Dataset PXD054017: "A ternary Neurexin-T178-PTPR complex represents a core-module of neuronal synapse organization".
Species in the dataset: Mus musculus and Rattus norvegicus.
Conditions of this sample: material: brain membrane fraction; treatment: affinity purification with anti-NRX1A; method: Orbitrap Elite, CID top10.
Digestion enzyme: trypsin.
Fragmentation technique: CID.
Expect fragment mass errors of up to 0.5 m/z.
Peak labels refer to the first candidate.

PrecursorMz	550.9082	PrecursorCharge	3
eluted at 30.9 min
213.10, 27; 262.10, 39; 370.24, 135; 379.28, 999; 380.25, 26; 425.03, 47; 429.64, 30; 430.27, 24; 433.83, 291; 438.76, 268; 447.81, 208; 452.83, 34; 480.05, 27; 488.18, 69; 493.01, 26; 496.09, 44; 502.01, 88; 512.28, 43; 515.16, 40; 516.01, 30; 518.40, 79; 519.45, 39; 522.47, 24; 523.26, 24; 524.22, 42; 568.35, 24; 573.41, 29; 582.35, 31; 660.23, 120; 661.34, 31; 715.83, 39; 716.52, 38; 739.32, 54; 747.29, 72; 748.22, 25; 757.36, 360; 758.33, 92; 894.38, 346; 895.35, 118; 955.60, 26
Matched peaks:
262.10 y2 +SR
488.18 y4 +PE
660.23 y6 +DG
757.36 y7 +P
379.28 y7^2
452.83 y8^2 +F
747.29 b8
894.38 b9 +F
447.81 b9^2
438.76 b9-H2O^2
661.34 y6+i
748.22 b8+i
758.33 y7+i
895.35 b9+i
Candidates:
1. TYHSSGGGFPDGPESR (fairly high, 90%)
Intensity explained: 68%
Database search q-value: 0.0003
Protein's organism: Mus musculus